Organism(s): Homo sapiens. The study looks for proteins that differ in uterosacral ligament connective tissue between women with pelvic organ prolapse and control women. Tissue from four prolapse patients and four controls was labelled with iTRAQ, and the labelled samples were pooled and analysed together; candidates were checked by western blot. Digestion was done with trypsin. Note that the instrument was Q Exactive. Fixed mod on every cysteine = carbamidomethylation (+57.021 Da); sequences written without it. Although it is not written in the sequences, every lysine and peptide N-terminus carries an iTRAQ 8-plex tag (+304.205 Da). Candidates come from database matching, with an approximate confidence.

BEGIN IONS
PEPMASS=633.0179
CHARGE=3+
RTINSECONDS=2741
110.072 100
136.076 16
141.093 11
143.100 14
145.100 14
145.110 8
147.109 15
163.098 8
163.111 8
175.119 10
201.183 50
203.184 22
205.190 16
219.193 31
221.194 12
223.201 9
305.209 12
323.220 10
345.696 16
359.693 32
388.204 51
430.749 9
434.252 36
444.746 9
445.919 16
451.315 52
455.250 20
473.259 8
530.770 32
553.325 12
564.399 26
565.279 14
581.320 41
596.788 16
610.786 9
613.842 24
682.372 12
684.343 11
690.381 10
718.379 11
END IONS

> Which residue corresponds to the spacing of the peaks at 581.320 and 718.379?
The difference is 137.059, which corresponds to histidine (H), residue mass 137.059.

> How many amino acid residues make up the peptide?
Length: 11 residues.

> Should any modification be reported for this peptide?
No, none to report.

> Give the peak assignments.
451.32  y1 +K
564.40  y2 +I
434.25  b1 +E
581.32  b2 +F
718.38  b3 +H
359.69  b3^2
388.20  b4^2 +G
444.75  b5^2 +L
473.26  b6^2 +G
530.77  b7^2 +D
610.79  b8^2 +C
553.33  a2
690.38  a3
110.07  imm. H
305.21  whole tag

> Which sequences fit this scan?
- EFHGLGDCIIK (0.99)

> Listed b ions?
b1, b2, b3, b4, b5, b6, b7 and b8.

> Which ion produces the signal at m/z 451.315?
m/z: 451.315 | Ion: y1 | Description: the last residue (K), charge 1+